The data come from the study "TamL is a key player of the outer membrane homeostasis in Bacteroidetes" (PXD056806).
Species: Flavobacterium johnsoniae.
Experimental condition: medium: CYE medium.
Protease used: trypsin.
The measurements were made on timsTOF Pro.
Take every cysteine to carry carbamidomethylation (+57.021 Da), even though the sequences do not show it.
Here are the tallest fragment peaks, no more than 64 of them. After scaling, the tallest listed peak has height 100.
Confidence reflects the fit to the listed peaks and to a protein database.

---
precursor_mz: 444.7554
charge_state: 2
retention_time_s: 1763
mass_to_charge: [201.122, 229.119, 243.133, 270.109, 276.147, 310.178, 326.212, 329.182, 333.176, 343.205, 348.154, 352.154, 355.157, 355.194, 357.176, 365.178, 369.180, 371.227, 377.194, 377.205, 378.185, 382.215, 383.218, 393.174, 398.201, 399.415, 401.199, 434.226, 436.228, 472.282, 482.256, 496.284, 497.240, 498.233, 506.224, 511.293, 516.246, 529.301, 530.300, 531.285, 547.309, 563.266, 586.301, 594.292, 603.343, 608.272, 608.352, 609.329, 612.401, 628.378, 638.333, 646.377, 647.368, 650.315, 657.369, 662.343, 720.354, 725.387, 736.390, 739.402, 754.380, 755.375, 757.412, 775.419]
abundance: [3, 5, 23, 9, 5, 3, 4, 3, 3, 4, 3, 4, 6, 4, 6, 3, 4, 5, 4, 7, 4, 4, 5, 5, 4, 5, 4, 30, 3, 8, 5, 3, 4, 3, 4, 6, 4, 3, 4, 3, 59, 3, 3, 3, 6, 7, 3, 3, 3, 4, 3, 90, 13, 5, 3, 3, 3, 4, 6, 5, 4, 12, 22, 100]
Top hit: IEVLGTEK (prob. 99%)
Molecular formula: C39H69N9O14
Precursor error: -0.2 ppm
Bond coverage: 5 of 7
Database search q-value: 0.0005
Residues the ladder does not order: T6-K8
Fragment matches: 201.122 -> int(EV-CO); 229.119 -> int(EV); 243.133 -> b2; 371.227 -> int(VLGT); 377.205 -> y3; 434.226 -> y4; 529.301 -> y5-H2O; 547.309 -> y5; 646.377 -> y6; 757.412 -> y7-H2O; 775.419 -> y7